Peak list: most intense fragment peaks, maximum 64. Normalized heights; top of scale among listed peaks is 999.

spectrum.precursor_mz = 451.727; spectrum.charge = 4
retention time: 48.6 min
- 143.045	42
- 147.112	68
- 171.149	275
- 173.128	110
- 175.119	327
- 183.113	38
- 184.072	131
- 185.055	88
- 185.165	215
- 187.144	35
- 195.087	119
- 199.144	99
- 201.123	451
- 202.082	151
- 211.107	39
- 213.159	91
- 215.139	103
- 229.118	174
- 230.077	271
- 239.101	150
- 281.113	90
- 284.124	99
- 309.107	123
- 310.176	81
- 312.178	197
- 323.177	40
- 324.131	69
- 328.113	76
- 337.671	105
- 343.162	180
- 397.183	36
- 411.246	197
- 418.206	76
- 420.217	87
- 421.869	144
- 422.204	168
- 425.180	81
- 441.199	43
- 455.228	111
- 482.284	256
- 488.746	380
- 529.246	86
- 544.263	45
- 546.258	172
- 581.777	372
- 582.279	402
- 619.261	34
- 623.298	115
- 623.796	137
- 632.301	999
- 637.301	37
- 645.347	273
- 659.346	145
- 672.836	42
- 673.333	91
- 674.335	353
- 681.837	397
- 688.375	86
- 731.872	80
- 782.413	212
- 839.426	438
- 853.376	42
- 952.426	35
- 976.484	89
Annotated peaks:
| m/z | ion |
|---|---|
| 175.119 | y1 |
| 312.178 | y2 |
| 411.246 | y3 |
| 482.284 | y4 |
| 645.347 | y5 |
| 323.177 | y5 2+ |
| 782.413 | y6 |
| 839.426 | y7 |
| 420.217 | y7 2+ |
| 976.484 | y8 |
| 488.746 | y8 2+ |
| 581.777 | y10 2+ |
| 632.301 | y11 2+ |
| 421.869 | y11 3+ |
| 681.837 | y12 2+ |
| 230.077 | b2 |
| 343.162 | b3 |
| 544.263 | y9-H2O 2+ |
| 623.298 | y11-H2O 2+ |
| 672.836 | y12-H2O 2+ |
| 202.082 | a2 |
| 171.149 | internal VV-CO |
| 173.128 | internal VT-CO |
| 183.113 | internal VT-H2O |
| 185.165 | internal LV-CO |
| 195.087 | internal HG |
| 199.144 | internal VV |
| 201.123 | internal VT |
| 213.159 | internal LV |
| 229.118 | internal DL |
| 324.131 | internal GEH |
| 425.180 | internal TGEH |
| 422.204 | y11 3+ M+1 |
| 582.279 | y10 2+ M+1 |
| 623.796 | y11-H2O 2+ M+1 |
Assignment: NDLVVTGEHGHYAVHR
Confidence: 99%
Modified residues: none; Molecular formula: C78H118N26O24; Matched intensity: 74%; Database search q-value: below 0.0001; Protein's organism: Bdellovibrio bacteriovorus; Observed mass: 1802.879 Da

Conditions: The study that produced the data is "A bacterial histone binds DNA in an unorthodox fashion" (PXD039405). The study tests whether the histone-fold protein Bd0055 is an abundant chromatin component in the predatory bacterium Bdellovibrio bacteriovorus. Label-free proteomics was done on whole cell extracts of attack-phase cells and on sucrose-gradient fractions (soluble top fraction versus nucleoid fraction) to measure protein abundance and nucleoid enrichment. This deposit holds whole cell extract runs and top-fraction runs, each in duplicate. The protein sample was treated with trypsin for digestion. For these spectra the fragmentation method was HCD.